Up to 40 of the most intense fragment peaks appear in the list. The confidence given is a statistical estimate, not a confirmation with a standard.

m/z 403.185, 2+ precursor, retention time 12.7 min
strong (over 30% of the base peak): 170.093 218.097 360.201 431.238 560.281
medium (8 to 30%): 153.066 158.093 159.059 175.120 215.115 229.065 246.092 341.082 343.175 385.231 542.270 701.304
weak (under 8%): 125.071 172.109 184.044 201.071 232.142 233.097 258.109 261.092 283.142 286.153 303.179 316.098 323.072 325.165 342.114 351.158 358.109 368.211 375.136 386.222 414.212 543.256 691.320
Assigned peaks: y1-17 at 158.093, y1 at 175.120, y2-17 at 215.115, a2 at 218.097, b2-17 at 229.065, y2 at 232.142, int. ME-28 at 233.097, b2 at 246.092, int. EAG at 258.109, int. ME at 261.092, y3-17 at 286.153, y3 at 303.179, y4-17 at 343.175, b3-17 at 358.109, y4 at 360.201, b3 at 375.136, y5-17 at 414.212, y5 at 431.238, y6-18 at 542.270, y6-17 at 543.256, y6 at 560.281, y7 at 691.320
Top candidate: NMEAGAGR
Confidence: confident, 99%
Modifications: none | Elemental formula: C30H52N12O12S | Calculated monoisotopic mass: 804.3548 Da | Share of listed intensity explained: 71% | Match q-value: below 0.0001 | Protein match: Triokinase/FMN cyclase (Tkfc, Q8VC30) | Organism: Mus musculus | Order taken from the database: none

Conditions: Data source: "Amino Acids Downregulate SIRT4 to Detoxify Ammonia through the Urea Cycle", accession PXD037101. Species of origin: Mus musculus. Proteins were subjected to digestion with trypsin. Acquired on Orbitrap Fusion Lumos with HCD.